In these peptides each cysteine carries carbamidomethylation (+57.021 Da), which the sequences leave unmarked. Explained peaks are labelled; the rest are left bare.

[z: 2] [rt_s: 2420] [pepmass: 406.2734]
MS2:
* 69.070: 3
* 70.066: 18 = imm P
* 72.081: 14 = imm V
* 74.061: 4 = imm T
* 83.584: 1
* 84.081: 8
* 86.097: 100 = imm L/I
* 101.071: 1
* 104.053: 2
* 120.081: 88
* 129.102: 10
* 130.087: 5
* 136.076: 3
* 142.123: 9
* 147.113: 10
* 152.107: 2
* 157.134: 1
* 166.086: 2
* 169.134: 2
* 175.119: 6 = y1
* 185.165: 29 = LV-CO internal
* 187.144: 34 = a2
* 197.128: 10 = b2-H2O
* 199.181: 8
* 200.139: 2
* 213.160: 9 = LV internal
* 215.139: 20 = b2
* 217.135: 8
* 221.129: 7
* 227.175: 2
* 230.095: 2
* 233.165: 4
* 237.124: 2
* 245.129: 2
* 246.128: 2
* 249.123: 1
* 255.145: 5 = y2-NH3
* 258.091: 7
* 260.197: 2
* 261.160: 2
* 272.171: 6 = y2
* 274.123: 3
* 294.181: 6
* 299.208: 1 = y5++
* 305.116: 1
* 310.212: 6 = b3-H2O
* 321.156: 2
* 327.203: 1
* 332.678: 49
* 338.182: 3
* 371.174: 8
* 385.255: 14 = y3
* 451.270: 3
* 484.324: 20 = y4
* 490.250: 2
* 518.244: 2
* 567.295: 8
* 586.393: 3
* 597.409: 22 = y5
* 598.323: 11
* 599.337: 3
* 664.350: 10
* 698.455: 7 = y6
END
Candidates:
- ITLVLPR | 99%
Chemical formula: C38H70N10O9; Precursor mass error: -0.6 ppm; Backbone bonds with an ion: 6 of 6; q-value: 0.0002; Protein match: Uncharacterized protein (PSYICH_LOCUS15755, A0A9P0GP04); Position in protein: 342-348; Protein's organism: Psylliodes chrysocephalus; Observed mass: 810.532 Da

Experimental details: This one is from Psylliodes chrysocephalus. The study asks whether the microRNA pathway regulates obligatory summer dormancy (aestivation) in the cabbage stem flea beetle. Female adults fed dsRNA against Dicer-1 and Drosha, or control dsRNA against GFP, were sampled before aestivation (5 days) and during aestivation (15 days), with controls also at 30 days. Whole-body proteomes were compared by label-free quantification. Experimental condition: material: whole body, adult females (pool of 4). Digest: trypsin. Note that the data were acquired on Q Exactive with HCD fragmentation.